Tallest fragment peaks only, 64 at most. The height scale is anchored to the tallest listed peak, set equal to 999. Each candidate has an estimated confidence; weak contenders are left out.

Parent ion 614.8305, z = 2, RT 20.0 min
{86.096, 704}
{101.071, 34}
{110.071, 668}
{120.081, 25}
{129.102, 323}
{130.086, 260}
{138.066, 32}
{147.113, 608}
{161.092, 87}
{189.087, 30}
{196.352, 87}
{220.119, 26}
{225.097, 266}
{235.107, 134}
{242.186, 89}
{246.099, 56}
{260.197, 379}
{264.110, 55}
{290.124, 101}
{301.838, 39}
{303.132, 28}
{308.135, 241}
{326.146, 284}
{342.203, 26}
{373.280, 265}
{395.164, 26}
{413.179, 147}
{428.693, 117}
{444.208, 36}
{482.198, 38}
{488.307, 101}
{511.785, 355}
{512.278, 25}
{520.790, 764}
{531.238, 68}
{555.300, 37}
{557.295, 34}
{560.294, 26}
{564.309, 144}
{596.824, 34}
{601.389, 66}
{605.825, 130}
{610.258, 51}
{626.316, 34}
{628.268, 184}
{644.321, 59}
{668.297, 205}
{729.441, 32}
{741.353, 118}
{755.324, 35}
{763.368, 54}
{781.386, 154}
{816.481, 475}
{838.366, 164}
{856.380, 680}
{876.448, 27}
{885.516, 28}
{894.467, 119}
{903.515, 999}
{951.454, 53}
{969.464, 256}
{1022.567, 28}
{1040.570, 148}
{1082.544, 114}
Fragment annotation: 147.113 y1, 260.197 y2, 373.280 y3, 488.307 y4, 601.389 y5, 816.481 y7, 903.515 y8, 1040.570 y9, 520.790 y9++, 564.309 y10++, 189.087 b2, 326.146 b3, 413.179 b4, 628.268 b6, 741.353 b7, 856.380 b8, 428.693 b8++, 969.464 b9, 1082.544 b10, 129.102 y1-H2O, 130.086 y1-NH3, 242.186 y2-H2O, 1022.567 y9-H2O, 511.785 y9-H2O++, 512.278 y9-NH3++, 555.300 y10-H2O++, 308.135 b3-H2O, 395.164 b4-H2O, 482.198 b5-H2O, 610.258 b6-H2O, 838.366 b8-H2O, 951.454 b9-H2O, 161.092 a2, 605.825 prec-H2O++, 225.097 internal SH, 303.132 internal SSQ, 342.203 internal IDI, 444.208 internal SQID, 86.096 imm. L/I, 101.071 imm. Q, 110.071 imm. H
Top hit: TSHSSQIDILK 0.99
Elemental formula: C52H89N15O19; Error: +0.4 ppm; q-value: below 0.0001; From protein: Uncharacterized protein (SMACR_03465, A0A8S8ZXP4); Neutral mass: 1227.646 Da; Residues whose order the peaks leave open: S5-Q6

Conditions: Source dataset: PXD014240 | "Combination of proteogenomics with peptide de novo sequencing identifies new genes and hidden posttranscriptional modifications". The sample was sourced from Sordaria macrospora. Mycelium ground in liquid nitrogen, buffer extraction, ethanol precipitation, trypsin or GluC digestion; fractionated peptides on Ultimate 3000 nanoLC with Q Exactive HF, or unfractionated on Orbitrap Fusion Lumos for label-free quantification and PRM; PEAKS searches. Experimental condition: strain: R19027 (wild type); genotype: wild type; genome: PRJNA391581; material: mycelium; time: 7 days; medium: BMM liquid medium; method: trypsin digestion, pH 8. The proteins had been digested by trypsin.